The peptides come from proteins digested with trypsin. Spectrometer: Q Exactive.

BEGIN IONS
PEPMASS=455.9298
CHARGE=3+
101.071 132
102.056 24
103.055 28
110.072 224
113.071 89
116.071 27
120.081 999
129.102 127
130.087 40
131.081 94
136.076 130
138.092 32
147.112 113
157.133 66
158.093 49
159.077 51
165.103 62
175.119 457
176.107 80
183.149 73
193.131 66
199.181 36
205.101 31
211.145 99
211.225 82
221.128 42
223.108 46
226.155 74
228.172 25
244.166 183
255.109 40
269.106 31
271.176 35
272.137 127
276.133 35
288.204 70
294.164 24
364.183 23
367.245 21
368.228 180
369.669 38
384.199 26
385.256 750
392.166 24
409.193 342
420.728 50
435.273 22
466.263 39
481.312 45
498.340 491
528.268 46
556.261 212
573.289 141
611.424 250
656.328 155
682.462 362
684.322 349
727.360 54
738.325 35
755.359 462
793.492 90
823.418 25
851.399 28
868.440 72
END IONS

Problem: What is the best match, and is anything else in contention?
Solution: DRHFQAILPLR, 99%

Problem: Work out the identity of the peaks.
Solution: 101.071 (Q immonium) | 110.072 (H immonium) | 120.081 (F immonium) | 158.093 (y1-NH3) | 175.119 (y1) | 183.149 (internal-LP-CO) | 193.131 (y3++) | 205.101 (b3++) | 211.145 (internal-LP) | 255.109 (b2-NH3) | 271.176 (y2-NH3) | 272.137 (b2) | 276.133 (internal-FQ) | 288.204 (y2) | 367.245 (y3-H2O) | 368.228 (y3-NH3) | 369.669 (b6-NH3++) | 385.256 (y3) | 392.166 (b3-NH3) | 409.193 (b3) | 481.312 (y4-NH3) | 498.340 (y4) | 528.268 (a4) | 556.261 (b4) | 611.424 (y5) | 656.328 (a5) | 682.462 (y6) | 684.322 (b5) | 727.360 (a6) | 738.325 (b6-NH3) | 755.359 (b6) | 793.492 (y7-NH3) | 868.440 (b7)

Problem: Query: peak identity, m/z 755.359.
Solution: The ion b6 accounts for m/z 755.359: the first 6 residues (DRHFQA), charge 1+.

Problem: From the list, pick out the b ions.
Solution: b2, b3, b4, b5, b6 and b7.

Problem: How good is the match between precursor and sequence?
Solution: Referenced to the computed m/z of 455.9298, the error is -0.1 ppm.

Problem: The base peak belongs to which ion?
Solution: At m/z 120.081: F immonium, corresponding to the immonium ion of phenylalanine.